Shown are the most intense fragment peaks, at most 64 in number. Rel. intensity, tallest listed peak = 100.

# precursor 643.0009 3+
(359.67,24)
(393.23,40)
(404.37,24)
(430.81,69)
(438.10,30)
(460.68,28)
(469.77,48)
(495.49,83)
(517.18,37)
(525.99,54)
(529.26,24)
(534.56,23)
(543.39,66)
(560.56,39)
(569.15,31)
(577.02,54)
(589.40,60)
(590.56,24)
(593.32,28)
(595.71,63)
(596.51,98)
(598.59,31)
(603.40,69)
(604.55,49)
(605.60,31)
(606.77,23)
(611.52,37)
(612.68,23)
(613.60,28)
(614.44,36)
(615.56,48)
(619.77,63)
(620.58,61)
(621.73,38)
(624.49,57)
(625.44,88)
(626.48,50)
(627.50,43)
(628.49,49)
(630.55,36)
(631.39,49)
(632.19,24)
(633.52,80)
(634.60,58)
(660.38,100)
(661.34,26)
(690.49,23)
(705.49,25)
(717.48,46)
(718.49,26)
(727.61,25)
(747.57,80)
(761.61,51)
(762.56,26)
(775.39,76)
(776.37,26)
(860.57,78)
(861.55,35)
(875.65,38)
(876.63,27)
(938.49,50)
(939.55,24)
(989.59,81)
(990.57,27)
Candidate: (tmt)-M(ox)LVTGIEYDGPIAM(ox)R
How sure: 0.99
Molecular formula: C81[13C]4H140N19[15N]O26S2 | Precursor error: +0.8 ppm | Intensity explained: 35% | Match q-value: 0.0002 | Neutral mass: 1925.981 Da | Order not shown by the fragments: M1-V3, P11-I12, A13-R15
Ion assignments:
m/z 393.23: y3
m/z 469.77: y8(2+)
m/z 495.49: b7(2+)
m/z 534.56: y9(2+)
m/z 577.02: b8(2+)
m/z 589.40: b3
m/z 590.56: b3 M+1
m/z 603.40: y5
m/z 660.38: y6
m/z 661.34: y6 M+1
m/z 690.49: b4
m/z 747.57: b5
m/z 775.39: y7
m/z 776.37: y7 M+1
m/z 860.57: b6
m/z 861.55: b6 M+1
m/z 938.49: y8
m/z 939.55: y8 M+1
m/z 989.59: b7
m/z 990.57: b7 M+1

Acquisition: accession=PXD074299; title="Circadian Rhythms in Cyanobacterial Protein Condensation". The sample comes from Synechococcus elongatus PCC 7942 = FACHB-805. Digestion was done with trypsin. MS instrument: Orbitrap Fusion Lumos | fragmentation: CID. The fragment scans are low resolution (about ±0.5 m/z).